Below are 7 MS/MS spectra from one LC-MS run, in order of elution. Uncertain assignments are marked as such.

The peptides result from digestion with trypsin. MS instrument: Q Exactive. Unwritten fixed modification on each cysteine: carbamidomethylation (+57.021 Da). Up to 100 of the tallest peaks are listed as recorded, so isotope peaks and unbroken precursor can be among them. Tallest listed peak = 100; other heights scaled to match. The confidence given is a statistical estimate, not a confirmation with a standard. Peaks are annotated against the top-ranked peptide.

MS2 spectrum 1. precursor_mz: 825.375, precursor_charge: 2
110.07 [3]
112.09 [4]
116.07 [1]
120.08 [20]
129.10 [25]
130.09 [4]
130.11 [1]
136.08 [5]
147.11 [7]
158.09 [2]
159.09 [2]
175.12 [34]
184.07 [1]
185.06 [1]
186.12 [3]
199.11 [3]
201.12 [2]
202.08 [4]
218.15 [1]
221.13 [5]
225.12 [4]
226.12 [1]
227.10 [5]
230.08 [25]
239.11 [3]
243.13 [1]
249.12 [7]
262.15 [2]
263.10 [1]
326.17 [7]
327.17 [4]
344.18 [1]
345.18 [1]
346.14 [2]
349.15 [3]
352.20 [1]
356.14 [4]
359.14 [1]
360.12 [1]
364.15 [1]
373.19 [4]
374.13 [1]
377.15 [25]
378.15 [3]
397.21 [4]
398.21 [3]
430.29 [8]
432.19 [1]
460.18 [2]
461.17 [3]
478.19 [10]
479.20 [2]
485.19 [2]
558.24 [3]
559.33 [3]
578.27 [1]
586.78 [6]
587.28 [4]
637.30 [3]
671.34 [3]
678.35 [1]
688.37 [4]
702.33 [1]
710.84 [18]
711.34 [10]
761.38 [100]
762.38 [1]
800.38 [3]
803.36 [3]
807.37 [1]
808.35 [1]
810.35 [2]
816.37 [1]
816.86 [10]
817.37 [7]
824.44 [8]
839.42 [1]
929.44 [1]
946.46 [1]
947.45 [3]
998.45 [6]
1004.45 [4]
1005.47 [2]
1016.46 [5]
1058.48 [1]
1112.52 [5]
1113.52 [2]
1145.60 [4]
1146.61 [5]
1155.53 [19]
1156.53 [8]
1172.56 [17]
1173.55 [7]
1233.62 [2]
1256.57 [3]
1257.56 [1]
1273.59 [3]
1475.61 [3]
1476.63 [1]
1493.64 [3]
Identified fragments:
R-NH3 immonium: 112.09
F immonium: 120.08
y1-NH3: 158.09
y1: 175.12
int TP: 199.11
a2: 202.08
int FT-CO: 221.13
int PE: 227.10
b2: 230.08
int FT: 249.12
int DF: 263.10
int DFT-H2O: 346.14
a3: 349.15
int PEE: 356.14
b3-H2O: 359.14
b3-NH3: 360.12
int DFT: 364.15
b3: 377.15
b3 iso1: 378.15
y3: 430.29
b4-H2O: 460.18
b4-NH3: 461.17
b4: 478.19
int PEEE: 485.19
y4: 559.33
y9-NH3++: 578.27
y9++: 586.78
y9++ iso1: 587.28
y10++: 637.30
y5-NH3: 671.34
y5: 688.37
y11-NH3++: 702.33
y11++: 710.84
y11++ iso1: 711.34
y6-NH3: 800.38
p-H2O++: 816.37
p-NH3++: 816.86
y7-NH3: 929.44
y7: 946.46
y8-NH3: 1058.48
y9-NH3: 1155.53
y9-NH3 iso1: 1156.53
y9: 1172.56
y9 iso1: 1173.55
y10-NH3: 1256.57
y10-NH3 iso1: 1257.56
y10: 1273.59
Putative peptide: NDFTPEEEEEVRR (secure)
Modified residues: none
Monoisotopic mass: 1648.7329 Da
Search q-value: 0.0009
Order taken from the database: N1-D2, P5-E6, V11-R12

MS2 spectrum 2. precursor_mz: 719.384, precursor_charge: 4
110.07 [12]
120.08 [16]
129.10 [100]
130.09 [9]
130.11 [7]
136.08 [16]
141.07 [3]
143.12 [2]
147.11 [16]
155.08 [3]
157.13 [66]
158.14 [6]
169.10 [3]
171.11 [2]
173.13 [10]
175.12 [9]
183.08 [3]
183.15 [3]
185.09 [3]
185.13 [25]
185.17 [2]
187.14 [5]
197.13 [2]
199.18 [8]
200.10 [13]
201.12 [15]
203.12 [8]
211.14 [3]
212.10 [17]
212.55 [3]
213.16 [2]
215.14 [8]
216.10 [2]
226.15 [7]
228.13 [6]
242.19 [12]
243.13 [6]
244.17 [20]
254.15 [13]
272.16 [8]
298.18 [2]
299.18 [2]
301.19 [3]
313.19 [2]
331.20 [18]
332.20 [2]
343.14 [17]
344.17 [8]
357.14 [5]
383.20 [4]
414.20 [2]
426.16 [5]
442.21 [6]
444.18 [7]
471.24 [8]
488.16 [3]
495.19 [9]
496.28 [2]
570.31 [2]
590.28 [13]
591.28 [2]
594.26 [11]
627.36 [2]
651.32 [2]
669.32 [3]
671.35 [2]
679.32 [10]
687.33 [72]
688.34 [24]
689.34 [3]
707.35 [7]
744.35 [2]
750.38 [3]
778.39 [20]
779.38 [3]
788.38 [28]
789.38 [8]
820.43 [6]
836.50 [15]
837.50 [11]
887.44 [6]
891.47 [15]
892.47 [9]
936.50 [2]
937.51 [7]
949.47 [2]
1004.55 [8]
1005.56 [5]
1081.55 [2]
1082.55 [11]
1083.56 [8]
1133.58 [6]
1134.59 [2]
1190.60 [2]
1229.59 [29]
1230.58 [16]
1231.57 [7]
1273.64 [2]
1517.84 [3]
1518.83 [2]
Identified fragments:
H immonium: 110.07
y1-H2O: 129.10
y1-NH3: 130.09
y1-H2O iso1: 130.11
y1: 147.11
int PG: 155.08
a2: 157.13
a2 iso1: 158.14
int VT-CO: 173.13
int SP: 185.09
b2: 185.13
int VL-CO: 185.17
int TL-CO: 187.14
int TL-H2O: 197.13
int VT: 201.12
int PN: 212.10
int VL: 213.16
int TL: 215.14
y2-H2O: 226.15
int LN: 228.13
int LK: 242.19
int LE: 243.13
y2: 244.17
int GTL-H2O: 254.15
int GTL: 272.16
int VTP: 298.18
b3: 299.18
y3-H2O: 313.19
y3: 331.20
y3 iso1: 332.20
int PNM: 343.14
y7++: 344.17
int PGSD: 357.14
b4: 414.20
int PNMV: 442.21
int PGSDS: 444.18
int KPNM: 471.24
int NDQH: 495.19
y6: 590.28
y6 iso1: 591.28
a6: 651.32
y7-H2O: 669.32
b6: 679.32
y7: 687.33
y7 iso1: 688.34
y7 iso2: 689.34
b7: 778.39
y8: 788.38
y8 iso1: 789.38
y9: 887.44
b8: 891.47
b8 iso1: 892.47
b9: 1004.55
b9 iso1: 1005.56
y12: 1229.59
b12-H2O: 1273.64
b14: 1517.84
b14 iso1: 1518.83
Putative peptide: ALNDQHVLLEGTLLKPNMVTPGSDSPK (secure)
Modified residues: none
Monoisotopic mass: 2873.4957 Da
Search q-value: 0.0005
Order taken from the database: A1-L2, Q5-H6, E10-L14, P16-M18, G22-D24

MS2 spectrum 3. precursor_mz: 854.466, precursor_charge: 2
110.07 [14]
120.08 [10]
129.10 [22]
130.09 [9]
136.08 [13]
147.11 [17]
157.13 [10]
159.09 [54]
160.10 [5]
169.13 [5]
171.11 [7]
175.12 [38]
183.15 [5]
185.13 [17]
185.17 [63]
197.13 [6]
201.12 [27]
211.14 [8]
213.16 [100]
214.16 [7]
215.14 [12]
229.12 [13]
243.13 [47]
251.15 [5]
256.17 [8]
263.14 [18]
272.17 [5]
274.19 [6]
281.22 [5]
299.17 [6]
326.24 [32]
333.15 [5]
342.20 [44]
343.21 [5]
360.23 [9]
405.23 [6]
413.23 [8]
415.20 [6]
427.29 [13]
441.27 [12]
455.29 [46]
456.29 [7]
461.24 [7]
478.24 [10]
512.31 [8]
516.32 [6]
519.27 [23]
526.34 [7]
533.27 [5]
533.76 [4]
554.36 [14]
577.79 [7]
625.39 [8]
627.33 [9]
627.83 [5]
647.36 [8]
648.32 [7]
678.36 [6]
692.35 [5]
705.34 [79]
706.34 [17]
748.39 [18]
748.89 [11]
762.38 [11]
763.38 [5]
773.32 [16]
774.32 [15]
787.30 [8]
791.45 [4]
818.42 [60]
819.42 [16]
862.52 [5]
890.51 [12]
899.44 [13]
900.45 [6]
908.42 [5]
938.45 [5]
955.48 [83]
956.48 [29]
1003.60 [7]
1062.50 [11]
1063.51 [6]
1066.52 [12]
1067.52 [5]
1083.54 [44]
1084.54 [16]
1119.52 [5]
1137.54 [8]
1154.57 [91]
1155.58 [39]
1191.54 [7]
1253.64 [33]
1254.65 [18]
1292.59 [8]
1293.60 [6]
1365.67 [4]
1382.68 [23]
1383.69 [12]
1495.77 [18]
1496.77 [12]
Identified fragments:
H immonium: 110.07
int VA: 171.11
y1: 175.12
a2: 185.17
int EV-CO: 201.12
b2: 213.16
b2 iso1: 214.16
int LE-CO: 215.14
int EV: 229.12
int LE: 243.13
int HL: 251.15
y2: 274.19
int VAQ: 299.17
b3: 326.24
int VLE: 342.20
int VLE iso1: 343.21
y3: 405.23
a4: 427.29
int VLEV: 441.27
b4: 455.29
b4 iso1: 456.29
y8++: 478.24
y4: 519.27
y9-H2O++: 533.27
y9-NH3++: 533.76
b5: 554.36
y10++: 577.79
b6: 625.39
y11++: 627.33
y5: 648.32
y6: 705.34
y6 iso1: 706.34
y13++: 748.39
y13++ iso1: 748.89
y7: 818.42
y7 iso1: 819.42
a8: 862.52
b8: 890.51
y8-NH3: 938.45
y8: 955.48
y8 iso1: 956.48
b9: 1003.60
y9-NH3: 1066.52
y9-NH3 iso1: 1067.52
y9: 1083.54
y9 iso1: 1084.54
y10-NH3: 1137.54
y10: 1154.57
y10 iso1: 1155.58
y11: 1253.64
y11 iso1: 1254.65
y12-NH3: 1365.67
y12: 1382.68
y12 iso1: 1383.69
y13: 1495.77
y13 iso1: 1496.77
Putative peptide: LVLEVAQHLGENMVR (secure)
Modified residues: none
Monoisotopic mass: 1706.9138 Da
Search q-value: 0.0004
Order taken from the database: L1-V2

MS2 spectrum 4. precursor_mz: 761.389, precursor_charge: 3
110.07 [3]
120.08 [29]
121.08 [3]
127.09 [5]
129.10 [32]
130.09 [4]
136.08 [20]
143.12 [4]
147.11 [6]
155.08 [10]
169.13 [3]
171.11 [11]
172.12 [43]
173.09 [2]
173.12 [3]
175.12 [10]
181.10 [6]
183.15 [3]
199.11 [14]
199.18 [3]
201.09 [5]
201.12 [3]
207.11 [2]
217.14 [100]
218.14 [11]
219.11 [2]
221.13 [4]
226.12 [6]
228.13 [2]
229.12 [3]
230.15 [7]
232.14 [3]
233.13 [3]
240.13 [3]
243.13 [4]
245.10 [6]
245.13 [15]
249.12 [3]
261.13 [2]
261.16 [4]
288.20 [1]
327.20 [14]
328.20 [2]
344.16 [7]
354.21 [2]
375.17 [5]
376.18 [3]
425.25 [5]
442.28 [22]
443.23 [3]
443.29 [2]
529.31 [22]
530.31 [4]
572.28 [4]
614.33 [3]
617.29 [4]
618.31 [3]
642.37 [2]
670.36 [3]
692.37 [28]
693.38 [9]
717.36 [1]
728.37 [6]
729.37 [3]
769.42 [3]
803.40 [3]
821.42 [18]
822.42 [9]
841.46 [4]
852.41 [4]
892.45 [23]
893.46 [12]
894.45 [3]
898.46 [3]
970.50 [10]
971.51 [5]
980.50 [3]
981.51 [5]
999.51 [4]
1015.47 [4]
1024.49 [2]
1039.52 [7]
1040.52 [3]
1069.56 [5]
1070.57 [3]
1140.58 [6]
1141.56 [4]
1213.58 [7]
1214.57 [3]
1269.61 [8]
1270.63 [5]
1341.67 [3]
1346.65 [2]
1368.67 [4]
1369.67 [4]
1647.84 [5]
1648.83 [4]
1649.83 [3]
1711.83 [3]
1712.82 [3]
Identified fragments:
F immonium: 120.08
F immonium iso1: 121.08
Y immonium: 136.08
int LG-CO: 143.12
int LG: 171.11
int AE-CO: 173.09
y1: 175.12
int PT-H2O: 181.10
int PT: 199.11
int AE: 201.09
int VE-CO: 201.12
a2: 217.14
a2 iso1: 218.14
int FA: 219.11
int TF-CO: 221.13
int VE: 229.12
int TK: 230.15
y2: 232.14
int PM(ox): 245.10
b2: 245.13
int TF: 249.12
int PTK: 327.20
int PTK iso1: 328.20
int PM(ox)V: 344.16
y4-NH3: 425.25
y4: 442.28
b4: 443.23
y5: 529.31
y5 iso1: 530.31
int PM(ox)VVE: 572.28
int PTKPM(ox)V: 670.36
y6: 692.37
y6 iso1: 693.38
y7-H2O: 803.40
y7: 821.42
y7 iso1: 822.42
y8: 892.45
y8 iso1: 893.46
y8 iso2: 894.45
y9: 1039.52
y9 iso1: 1040.52
y10: 1140.58
y11: 1269.61
y11 iso1: 1270.63
y12: 1368.67
y12 iso1: 1369.67
y15-CH4SO: 1647.84
y15: 1711.83
y15 iso1: 1712.82
Putative peptide: MIPTKPM(ox)VVETFAEYSPLGR (secure)
Modified residues: oxidation on M7
Monoisotopic mass: 2281.1487 Da
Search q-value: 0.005
Order taken from the database: M1-I2, P3-T4, P6-V8, P17-L18
Probable co-eluting peptide: KGPAPYNLEVPTYSFLEDNK, charge 3, m/z 761.38; its peaks: y1 147.11, y2 261.16, b4 354.21, b6 614.33, y5 618.31, b7 728.37, b8 841.46, y7 852.41, b9 970.50, y8 1015.47, y10 1213.58

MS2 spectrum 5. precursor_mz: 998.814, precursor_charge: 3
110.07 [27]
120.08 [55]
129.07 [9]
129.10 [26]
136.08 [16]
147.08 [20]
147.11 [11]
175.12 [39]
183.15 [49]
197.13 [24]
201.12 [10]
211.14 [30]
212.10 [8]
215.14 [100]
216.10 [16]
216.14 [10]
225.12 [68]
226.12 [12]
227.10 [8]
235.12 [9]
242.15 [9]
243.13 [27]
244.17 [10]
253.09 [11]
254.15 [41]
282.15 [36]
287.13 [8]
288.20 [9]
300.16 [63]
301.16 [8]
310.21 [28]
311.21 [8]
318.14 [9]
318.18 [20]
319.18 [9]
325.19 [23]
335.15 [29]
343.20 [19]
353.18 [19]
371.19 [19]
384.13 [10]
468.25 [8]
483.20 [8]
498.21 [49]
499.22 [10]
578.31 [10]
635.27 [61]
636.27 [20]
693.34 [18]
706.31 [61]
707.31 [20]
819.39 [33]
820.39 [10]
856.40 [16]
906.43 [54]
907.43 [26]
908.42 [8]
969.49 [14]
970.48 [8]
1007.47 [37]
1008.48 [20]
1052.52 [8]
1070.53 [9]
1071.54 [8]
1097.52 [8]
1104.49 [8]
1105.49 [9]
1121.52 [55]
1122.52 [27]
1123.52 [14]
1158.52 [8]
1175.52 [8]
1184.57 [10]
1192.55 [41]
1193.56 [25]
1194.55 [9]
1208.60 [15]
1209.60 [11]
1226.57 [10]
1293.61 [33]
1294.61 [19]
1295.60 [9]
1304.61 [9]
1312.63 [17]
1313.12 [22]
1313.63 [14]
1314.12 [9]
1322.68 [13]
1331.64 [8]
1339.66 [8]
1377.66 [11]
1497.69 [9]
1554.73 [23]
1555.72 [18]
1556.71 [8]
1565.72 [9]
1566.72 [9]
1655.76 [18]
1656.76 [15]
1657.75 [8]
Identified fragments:
H immonium: 110.07
F immonium: 120.08
int GA: 129.07
Y immonium: 136.08
y1: 175.12
int PI-CO: 183.15
int SL: 201.12
int PI: 211.14
a2: 215.14
int NT: 216.10
a2 iso1: 216.14
b2-H2O: 225.12
int GAP: 226.12
int LGA: 242.15
b2: 243.13
int HD: 253.09
b3-H2O: 282.15
int TAN: 287.13
b3: 300.16
b3 iso1: 301.16
int PIV: 310.21
int PIV iso1: 311.21
y4++: 318.14
y2: 335.15
a4: 343.20
b4-H2O: 353.18
b4: 371.19
int MHD: 384.13
b5: 468.25
int VMHD: 483.20
y3: 498.21
y3 iso1: 499.22
int PIVMH: 578.31
y4: 635.27
y4 iso1: 636.27
int PIVMHD: 693.34
y5: 706.31
y5 iso1: 707.31
y6: 819.39
y6 iso1: 820.39
y7: 906.43
y7 iso1: 907.43
y8: 1007.47
y8 iso1: 1008.48
y9-NH3: 1104.49
y9-NH3 iso1: 1105.49
y9: 1121.52
y9 iso1: 1122.52
y9 iso2: 1123.52
y10-NH3: 1175.52
y10: 1192.55
y10 iso1: 1193.56
y11: 1293.61
y11 iso1: 1294.61
y11 iso2: 1295.60
y23++: 1312.63
y23++ iso1: 1313.12
y23++ iso2: 1313.63
y23++ iso3: 1314.12
y13: 1497.69
y15: 1655.76
y15 iso1: 1656.76
Putative peptide: ELGAPIVMHDYLTGGFTANTSLAHYCR (secure)
Modified residues: only the fixed ones
Monoisotopic mass: 2993.4164 Da
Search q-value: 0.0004
Order taken from the database: E1-L2, I6-L12, T13-G14, G15-F16

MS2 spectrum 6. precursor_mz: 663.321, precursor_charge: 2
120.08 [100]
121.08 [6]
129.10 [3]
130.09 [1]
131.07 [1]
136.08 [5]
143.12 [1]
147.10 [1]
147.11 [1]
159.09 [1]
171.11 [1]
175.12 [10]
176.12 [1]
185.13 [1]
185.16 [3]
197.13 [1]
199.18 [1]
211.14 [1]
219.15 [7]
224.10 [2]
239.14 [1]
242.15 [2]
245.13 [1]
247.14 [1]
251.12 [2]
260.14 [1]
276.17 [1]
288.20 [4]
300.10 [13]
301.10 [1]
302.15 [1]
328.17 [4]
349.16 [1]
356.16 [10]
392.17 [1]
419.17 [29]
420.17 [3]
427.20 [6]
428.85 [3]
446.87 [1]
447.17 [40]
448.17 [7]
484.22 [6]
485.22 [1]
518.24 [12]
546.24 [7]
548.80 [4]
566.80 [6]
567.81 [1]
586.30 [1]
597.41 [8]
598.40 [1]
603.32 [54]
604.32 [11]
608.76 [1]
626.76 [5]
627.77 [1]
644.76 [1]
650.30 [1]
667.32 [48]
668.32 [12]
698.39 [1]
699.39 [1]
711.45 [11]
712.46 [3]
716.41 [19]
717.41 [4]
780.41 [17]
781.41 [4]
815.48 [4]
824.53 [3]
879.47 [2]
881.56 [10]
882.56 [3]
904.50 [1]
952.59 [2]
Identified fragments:
F immonium: 120.08
F immonium iso1: 121.08
y1: 175.12
y1 iso1: 176.12
int IP: 211.14
int FV-CO: 219.15
int PF: 245.13
int FV: 247.14
y2: 276.17
b3: 300.10
b3 iso1: 301.10
int PFM(ox): 392.17
a4: 419.17
a4 iso1: 420.17
b4: 447.17
b4 iso1: 448.17
a5: 518.24
b5: 546.24
y5-CH4SO: 603.32
y5-CH4SO iso1: 604.32
y5-NH3: 650.30
y5: 667.32
y5 iso1: 668.32
y6-CH4SO: 716.41
y6-CH4SO iso1: 717.41
y6: 780.41
y6 iso1: 781.41
y7-CH4SO: 815.48
y7: 879.47
Putative peptide: (pyro)-QGMFVIPFM(ox)TR (uncertain)

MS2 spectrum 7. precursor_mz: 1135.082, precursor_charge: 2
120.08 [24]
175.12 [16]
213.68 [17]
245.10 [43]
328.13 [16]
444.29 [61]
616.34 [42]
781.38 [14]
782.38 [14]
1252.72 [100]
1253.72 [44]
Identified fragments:
F immonium: 120.08
y1: 175.12
b2: 245.10
b3-H2O: 328.13
y4: 444.29
y6: 616.34
y12: 1252.72
y12 iso1: 1253.72
Putative peptide: M(ox)PTFFETFPVVLIDGDGIVR (probable)
Modified residues: oxidation on M1
Monoisotopic mass: 2268.1500 Da
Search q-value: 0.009
Order taken from the database: M1-P2, T3-F8, P9-D14, G15-D16, G17-V19